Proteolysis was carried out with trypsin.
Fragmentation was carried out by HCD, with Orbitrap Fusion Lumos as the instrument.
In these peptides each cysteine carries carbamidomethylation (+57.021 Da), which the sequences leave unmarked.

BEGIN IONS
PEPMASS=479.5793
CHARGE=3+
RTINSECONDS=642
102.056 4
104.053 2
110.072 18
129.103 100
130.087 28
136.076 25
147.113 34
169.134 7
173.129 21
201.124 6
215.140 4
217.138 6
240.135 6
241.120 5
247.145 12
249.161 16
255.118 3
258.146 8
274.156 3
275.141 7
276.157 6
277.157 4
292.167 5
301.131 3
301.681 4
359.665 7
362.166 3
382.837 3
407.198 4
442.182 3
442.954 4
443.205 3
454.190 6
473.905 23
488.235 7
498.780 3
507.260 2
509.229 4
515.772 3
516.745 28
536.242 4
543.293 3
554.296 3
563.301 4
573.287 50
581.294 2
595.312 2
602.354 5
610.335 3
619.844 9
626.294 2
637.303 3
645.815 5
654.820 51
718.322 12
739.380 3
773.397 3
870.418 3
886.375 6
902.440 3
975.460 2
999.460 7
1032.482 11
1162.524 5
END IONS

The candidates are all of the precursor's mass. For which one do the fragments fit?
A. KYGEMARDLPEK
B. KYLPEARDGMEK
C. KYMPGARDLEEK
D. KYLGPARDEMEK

D, that is, KYLGPARDEMEK. Matched fragment ions of the b and y series: 7 for A, 11 for B, 7 for C and 14 for D.

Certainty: secure
Peak labels:
129.103 y1-H2O
654.820 y11++
573.287 y10++
147.113 y1
516.745 y9++
130.087 y1-NH3
136.076 immonium Y
473.905 precursor-NH3+++
249.161 YL-CO internal
1032.482 y9
258.146 y2-H2O
488.235 y8++
275.141 b2-NH3
276.157 y2
645.815 b11++
292.167 b2
277.157 YL internal
407.198 y3
102.056 immonium E
536.242 y4
515.772 b9++
274.156 b2-H2O
637.303 b11-NH3++
975.460 y8
581.294 b10++
104.053 immonium M
507.260 b9-NH3++